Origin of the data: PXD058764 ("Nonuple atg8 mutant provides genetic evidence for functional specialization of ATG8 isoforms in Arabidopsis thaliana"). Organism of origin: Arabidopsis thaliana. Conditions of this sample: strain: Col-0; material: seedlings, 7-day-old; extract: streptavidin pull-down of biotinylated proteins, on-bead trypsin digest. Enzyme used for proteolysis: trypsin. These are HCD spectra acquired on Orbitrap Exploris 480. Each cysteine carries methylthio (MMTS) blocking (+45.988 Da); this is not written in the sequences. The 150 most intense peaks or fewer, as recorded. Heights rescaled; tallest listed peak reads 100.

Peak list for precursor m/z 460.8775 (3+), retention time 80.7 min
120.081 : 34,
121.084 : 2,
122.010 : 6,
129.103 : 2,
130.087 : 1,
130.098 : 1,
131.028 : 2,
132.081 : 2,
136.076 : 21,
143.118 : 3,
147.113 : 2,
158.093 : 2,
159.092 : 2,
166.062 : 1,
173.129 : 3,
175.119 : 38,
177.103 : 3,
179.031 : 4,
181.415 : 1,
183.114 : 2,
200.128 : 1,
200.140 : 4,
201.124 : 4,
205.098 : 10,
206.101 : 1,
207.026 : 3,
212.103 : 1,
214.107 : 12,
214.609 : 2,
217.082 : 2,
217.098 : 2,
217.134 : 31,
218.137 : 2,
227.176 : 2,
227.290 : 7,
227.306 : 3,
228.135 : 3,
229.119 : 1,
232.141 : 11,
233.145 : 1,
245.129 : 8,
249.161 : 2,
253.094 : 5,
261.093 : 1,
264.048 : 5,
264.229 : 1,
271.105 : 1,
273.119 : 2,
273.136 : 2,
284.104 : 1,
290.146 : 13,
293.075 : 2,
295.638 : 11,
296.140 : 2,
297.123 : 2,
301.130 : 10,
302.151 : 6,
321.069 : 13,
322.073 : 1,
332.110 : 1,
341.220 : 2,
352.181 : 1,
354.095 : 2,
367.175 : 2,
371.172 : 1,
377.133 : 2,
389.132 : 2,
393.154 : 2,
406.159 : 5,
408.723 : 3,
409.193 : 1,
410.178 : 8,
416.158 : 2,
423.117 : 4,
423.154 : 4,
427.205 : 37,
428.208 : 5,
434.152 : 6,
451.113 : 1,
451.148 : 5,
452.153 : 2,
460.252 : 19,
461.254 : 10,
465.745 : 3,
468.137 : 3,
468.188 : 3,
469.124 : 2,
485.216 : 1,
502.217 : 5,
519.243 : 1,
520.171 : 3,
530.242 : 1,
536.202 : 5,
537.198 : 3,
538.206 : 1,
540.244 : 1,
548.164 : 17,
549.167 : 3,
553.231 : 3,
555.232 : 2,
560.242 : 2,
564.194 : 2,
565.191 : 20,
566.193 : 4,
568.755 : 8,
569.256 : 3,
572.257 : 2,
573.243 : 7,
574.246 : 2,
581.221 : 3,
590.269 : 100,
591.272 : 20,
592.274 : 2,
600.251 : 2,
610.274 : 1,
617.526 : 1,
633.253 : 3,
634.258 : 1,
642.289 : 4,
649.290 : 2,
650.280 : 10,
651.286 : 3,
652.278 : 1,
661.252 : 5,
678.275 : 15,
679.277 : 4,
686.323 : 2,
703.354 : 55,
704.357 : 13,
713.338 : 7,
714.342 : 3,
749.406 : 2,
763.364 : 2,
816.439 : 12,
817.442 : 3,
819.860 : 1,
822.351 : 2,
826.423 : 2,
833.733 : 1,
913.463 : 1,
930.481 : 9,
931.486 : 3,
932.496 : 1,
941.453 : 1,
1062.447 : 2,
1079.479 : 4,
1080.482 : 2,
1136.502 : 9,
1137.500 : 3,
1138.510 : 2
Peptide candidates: {"PFGCNLLYHDR": "99%"}
Formula: C61H89N17O16S2
Calculated monoisotopic mass: 1379.6115 Da
Mass error: -0.6 ppm
Explained intensity: 79%
Bonds covered: 10 of 10
Residues the ladder does not order: none
Annotated peaks: 120.08 = imm F, 121.08 = imm F M+1, 136.08 = imm Y, 158.09 = y1-NH3, 175.12 = y1, 177.10 = int(FG-CO), 179.03 = int(GC-CO), 200.14 = int(NL-CO), 205.10 = int(FG), 206.10 = int(FG) M+1, 207.03 = int(GC), 214.11 = y3^2+, 214.61 = y3^2+ M+1, 217.13 = a2, 218.14 = a2 M+1, 227.18 = int(LL), 228.14 = int(NL), 245.13 = b2, 253.09 = int(HD), 264.05 = int(CN), 273.12 = y2-NH3, 273.14 = int(YH-CO), 290.15 = y2, 295.64 = y4^2+, 296.14 = y4^2+ M+1, 301.13 = int(YH), 302.15 = b3, 321.07 = int(GCN), 322.07 = int(GCN) M+1, 341.22 = int(NLL), 352.18 = y5^2+, 354.10 = int(FGC), 377.13 = int(CNL), 408.72 = y6^2+, 409.19 = y3-H2O, 410.18 = y3-NH3, 416.16 = int(YHD), 423.15 = a4, 427.21 = y3, 428.21 = y3 M+1, 434.15 = int(GCNL), 451.15 = b4, 452.15 = b4 M+1, 465.75 = y7^2+, 468.14 = int(FGCN), 537.20 = a5, 538.21 = a5 M+1, 540.24 = y8^2+, 548.16 = b5-NH3, 549.17 = b5-NH3 M+1, 560.24 = y9-NH3^2+, 565.19 = b5, 566.19 = b5 M+1, 568.76 = y9^2+, 569.26 = y9^2+ M+1, 572.26 = y4-H2O, 573.24 = y4-NH3, 574.25 = y4-NH3 M+1, 590.27 = y4, 591.27 = y4 M+1, 592.27 = y4 M+2, 642.29 = y10^2+, 650.28 = a6, 651.29 = a6 M+1, 661.25 = b6-NH3, 678.28 = b6, 679.28 = b6 M+1, 686.32 = y5-NH3, 703.35 = y5, 704.36 = y5 M+1, 816.44 = y6, 817.44 = y6 M+1, 913.46 = y7-NH3, 930.48 = y7, 931.49 = y7 M+1, 932.50 = y7 M+2, 1062.45 = y8-NH3, 1079.48 = y8, 1080.48 = y8 M+1, 1136.50 = y9, 1137.50 = y9 M+1, 1138.51 = y9 M+2